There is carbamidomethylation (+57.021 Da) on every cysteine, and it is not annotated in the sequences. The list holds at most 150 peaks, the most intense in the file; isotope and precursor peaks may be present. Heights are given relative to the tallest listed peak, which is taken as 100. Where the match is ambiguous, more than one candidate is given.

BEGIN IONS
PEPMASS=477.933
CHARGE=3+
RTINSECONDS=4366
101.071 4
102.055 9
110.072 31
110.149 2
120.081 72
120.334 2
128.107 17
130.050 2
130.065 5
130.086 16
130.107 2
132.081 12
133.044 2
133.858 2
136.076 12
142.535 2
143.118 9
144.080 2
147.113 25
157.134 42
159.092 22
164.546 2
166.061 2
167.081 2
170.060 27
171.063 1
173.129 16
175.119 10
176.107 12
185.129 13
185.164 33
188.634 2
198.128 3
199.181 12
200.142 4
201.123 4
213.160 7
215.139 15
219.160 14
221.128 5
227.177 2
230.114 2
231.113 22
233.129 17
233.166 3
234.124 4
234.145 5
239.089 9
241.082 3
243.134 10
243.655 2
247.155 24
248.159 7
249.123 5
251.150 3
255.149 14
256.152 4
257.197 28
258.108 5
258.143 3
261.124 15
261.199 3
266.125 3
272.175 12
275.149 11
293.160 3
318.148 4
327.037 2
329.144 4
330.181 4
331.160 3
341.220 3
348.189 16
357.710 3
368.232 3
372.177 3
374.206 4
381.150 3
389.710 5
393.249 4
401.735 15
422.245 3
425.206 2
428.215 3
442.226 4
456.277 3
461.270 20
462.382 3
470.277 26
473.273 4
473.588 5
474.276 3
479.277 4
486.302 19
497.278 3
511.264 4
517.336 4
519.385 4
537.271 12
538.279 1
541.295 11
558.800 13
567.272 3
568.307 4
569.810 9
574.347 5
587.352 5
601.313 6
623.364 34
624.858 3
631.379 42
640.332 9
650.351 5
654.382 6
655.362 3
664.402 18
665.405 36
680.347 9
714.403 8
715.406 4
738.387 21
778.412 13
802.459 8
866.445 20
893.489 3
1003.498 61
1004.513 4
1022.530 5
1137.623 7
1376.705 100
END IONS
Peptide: VIQEALM(+15.99)GLLNSK - secure
Calculated mass: 1430.7803 Da
Share of listed intensity explained: 17%
From protein: Uncharacterized protein, isoform B (Dmel\CG15824, Q9VPV1)
Location: 681-693
Taxon: Drosophila melanogaster
Precursor neutral mass: 1430.777 Da
Stretches of unproven order: V1-I2, E4-A5
Ion assignments: 147.113: y1+, 234.145: y2+, 348.189: y3+, 461.270: y4+, 574.347: y5+, 631.379: y6+, 778.412: y7+, 389.710: y7++, 213.160: b2+, 341.220: b3+, 541.295: b5+, 654.382: b6+, 130.086: y1-NH3+, 330.181: y3-H2O+, 331.160: y3-NH3+, 357.710: y7-CH4SO++, 601.313: y11-H2O++, 185.164: a2+, 101.071: imm. Q, 102.055: imm. E

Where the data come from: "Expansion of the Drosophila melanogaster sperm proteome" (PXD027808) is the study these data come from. The sample was obtained from Drosophila melanogaster. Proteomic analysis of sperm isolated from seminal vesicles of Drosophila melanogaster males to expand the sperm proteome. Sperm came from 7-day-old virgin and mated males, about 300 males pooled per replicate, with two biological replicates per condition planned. The sample: strain: w1118; material: sperm from seminal vesicles; time: 7 days old; medium: cornmeal medium. Digestion enzyme: trypsin. These spectra were measured on Q Exactive.